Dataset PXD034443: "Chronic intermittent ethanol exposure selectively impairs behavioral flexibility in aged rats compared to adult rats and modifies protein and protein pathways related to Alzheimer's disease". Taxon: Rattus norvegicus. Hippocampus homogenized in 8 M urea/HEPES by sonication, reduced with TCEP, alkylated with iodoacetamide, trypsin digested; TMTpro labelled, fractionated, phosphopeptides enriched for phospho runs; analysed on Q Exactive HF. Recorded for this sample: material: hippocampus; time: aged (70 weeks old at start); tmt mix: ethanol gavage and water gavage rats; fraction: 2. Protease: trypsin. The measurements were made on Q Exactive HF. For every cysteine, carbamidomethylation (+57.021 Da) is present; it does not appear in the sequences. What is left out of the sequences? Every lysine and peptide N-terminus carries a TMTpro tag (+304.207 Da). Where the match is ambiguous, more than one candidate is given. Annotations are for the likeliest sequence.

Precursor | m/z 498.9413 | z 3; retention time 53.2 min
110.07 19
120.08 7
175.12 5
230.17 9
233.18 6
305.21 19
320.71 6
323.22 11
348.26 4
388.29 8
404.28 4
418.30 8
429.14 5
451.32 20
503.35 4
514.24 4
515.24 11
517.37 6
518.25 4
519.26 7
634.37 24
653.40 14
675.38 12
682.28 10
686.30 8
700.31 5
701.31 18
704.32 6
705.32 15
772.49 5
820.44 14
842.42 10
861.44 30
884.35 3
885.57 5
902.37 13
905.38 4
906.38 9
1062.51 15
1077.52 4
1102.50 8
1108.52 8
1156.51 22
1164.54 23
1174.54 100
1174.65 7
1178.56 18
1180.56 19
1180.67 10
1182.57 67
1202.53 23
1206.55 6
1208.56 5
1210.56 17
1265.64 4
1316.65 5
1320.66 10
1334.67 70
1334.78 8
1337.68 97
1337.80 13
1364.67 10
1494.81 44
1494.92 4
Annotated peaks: 451.32 (y1+ +K), 653.40 (y3+ +AM), 861.44 (y5+ +AD[+21.9819]), 1077.52 (y7+ +TD), 418.30 (b1+ +L), 634.37 (b3+ +TD), 842.42 (b5+ +AD[+21.9819]), 1494.81 (p+), 305.21 (intact tag)
Candidate sequences: {"LTDADAMK + a sodium ion in place of a proton (+21.982 Da) (site open)": "30%"}
Precursor neutral mass: 1493.802 Da